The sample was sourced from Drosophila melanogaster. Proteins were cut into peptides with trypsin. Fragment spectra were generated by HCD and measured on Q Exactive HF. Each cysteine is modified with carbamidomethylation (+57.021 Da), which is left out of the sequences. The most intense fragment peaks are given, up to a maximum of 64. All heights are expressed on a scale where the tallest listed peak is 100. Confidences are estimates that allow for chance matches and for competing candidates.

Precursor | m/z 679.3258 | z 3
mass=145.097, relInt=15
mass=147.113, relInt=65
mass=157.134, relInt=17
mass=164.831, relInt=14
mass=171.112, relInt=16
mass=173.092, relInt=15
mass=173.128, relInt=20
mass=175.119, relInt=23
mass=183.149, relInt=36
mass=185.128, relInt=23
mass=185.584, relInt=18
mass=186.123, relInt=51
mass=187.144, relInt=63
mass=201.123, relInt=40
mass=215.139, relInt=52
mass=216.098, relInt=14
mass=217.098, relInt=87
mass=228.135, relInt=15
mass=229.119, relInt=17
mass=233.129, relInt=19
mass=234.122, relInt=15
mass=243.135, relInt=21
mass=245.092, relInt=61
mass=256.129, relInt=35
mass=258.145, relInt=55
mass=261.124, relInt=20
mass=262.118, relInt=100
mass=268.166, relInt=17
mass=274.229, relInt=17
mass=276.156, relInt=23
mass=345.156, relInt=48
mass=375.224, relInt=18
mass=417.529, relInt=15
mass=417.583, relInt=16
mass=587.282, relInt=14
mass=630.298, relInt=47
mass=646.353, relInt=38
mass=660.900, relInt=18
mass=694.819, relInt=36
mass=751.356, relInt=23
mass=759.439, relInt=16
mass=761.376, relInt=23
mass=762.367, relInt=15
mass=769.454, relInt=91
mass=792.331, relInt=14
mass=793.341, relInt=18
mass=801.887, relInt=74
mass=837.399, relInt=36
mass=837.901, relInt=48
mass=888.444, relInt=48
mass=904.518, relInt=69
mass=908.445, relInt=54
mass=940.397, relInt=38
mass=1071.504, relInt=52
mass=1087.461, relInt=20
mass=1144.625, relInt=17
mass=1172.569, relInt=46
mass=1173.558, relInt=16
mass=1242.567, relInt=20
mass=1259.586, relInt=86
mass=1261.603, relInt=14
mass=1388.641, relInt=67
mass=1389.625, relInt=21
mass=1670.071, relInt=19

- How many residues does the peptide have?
  17 residues.

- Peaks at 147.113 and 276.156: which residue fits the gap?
  A residue mass of 129.043, that of glutamate (E), matches the observed gap of 129.043.

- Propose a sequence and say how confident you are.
  FNTATLESTYFDRDVEK
How sure: very high, 99%

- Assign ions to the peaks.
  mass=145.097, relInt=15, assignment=TA-CO internal
mass=147.113, relInt=65, assignment=y1
mass=157.134, relInt=17, assignment=?
mass=164.831, relInt=14, assignment=?
mass=171.112, relInt=16, assignment=?
mass=173.092, relInt=15, assignment=TA internal
mass=173.128, relInt=20, assignment=?
mass=175.119, relInt=23, assignment=?
mass=183.149, relInt=36, assignment=?
mass=185.128, relInt=23, assignment=?
mass=185.584, relInt=18, assignment=?
mass=186.123, relInt=51, assignment=?
mass=187.144, relInt=63, assignment=TL-CO internal
mass=201.123, relInt=40, assignment=VE-CO internal
mass=215.139, relInt=52, assignment=TL internal
mass=216.098, relInt=14, assignment=NT internal
mass=217.098, relInt=87, assignment=?
mass=228.135, relInt=15, assignment=?
mass=229.119, relInt=17, assignment=VE internal
mass=233.129, relInt=19, assignment=?
mass=234.122, relInt=15, assignment=a2
mass=243.135, relInt=21, assignment=LE internal
mass=245.092, relInt=61, assignment=b2-NH3
mass=256.129, relInt=35, assignment=?
mass=258.145, relInt=55, assignment=y2-H2O
mass=261.124, relInt=20, assignment=?
mass=262.118, relInt=100, assignment=b2
mass=268.166, relInt=17, assignment=?
mass=274.229, relInt=17, assignment=?
mass=276.156, relInt=23, assignment=y2
mass=345.156, relInt=48, assignment=b3-H2O
mass=375.224, relInt=18, assignment=y3
mass=417.529, relInt=15, assignment=?
mass=417.583, relInt=16, assignment=?
mass=587.282, relInt=14, assignment=?
mass=630.298, relInt=47, assignment=y10++
mass=646.353, relInt=38, assignment=y5
mass=660.900, relInt=18, assignment=?
mass=694.819, relInt=36, assignment=y11++
mass=751.356, relInt=23, assignment=y12++
mass=759.439, relInt=16, assignment=?
mass=761.376, relInt=23, assignment=y6
mass=762.367, relInt=15, assignment=?
mass=769.454, relInt=91, assignment=?
mass=792.331, relInt=14, assignment=?
mass=793.341, relInt=18, assignment=?
mass=801.887, relInt=74, assignment=y13++
mass=837.399, relInt=36, assignment=y14++
mass=837.901, relInt=48, assignment=y14++ 13C
mass=888.444, relInt=48, assignment=?
mass=904.518, relInt=69, assignment=?
mass=908.445, relInt=54, assignment=y7
mass=940.397, relInt=38, assignment=?
mass=1071.504, relInt=52, assignment=y8
mass=1087.461, relInt=20, assignment=?
mass=1144.625, relInt=17, assignment=?
mass=1172.569, relInt=46, assignment=y9
mass=1173.558, relInt=16, assignment=?
mass=1242.567, relInt=20, assignment=y10-NH3
mass=1259.586, relInt=86, assignment=y10
mass=1261.603, relInt=14, assignment=?
mass=1388.641, relInt=67, assignment=y11
mass=1389.625, relInt=21, assignment=?
mass=1670.071, relInt=19, assignment=?

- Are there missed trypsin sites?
  1 in total, after R13.

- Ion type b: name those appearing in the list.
  b2.